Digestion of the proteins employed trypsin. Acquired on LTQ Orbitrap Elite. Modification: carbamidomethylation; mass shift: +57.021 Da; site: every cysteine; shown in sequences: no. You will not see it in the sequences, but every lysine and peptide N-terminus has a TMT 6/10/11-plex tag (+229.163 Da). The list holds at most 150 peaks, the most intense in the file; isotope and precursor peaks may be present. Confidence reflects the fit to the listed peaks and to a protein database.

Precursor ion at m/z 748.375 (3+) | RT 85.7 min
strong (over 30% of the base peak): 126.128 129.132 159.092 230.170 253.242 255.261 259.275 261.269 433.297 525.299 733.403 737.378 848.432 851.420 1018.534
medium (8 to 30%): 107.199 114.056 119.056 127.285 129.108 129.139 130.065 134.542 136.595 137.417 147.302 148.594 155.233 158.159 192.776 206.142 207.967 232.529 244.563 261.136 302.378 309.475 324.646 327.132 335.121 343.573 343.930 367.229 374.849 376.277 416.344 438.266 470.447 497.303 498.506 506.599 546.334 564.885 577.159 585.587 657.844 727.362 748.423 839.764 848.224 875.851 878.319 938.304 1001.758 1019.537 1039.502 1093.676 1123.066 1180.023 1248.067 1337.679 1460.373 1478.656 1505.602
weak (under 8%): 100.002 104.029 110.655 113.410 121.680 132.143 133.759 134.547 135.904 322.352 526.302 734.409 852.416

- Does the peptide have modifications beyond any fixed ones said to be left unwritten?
  The answer is no.

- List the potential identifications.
  HASPDNTSWGIDGENGK
Reliability: 99%
Other contenders: -

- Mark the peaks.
  376.277 y1
433.297 y2
733.403 y5
848.432 y6
1018.534 y8
367.229 b1
438.266 b2
525.299 b3
737.378 b5
851.420 b6
1039.502 b8
497.303 a3
327.132 internal PDN
159.092 immonium W
230.170 intact tag
126.128 reporter
129.132 reporter
129.139 reporter
526.302 b3 iso1
734.409 y5 iso1
852.416 b6 iso1
1019.537 y8 iso1

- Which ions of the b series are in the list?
  b1, b2, b3, b5, b6 and b8.

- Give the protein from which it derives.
  T-complex protein 1 subunit gamma (MGAL_10B045518, A0A8B6E7D7), residues 460 to 476.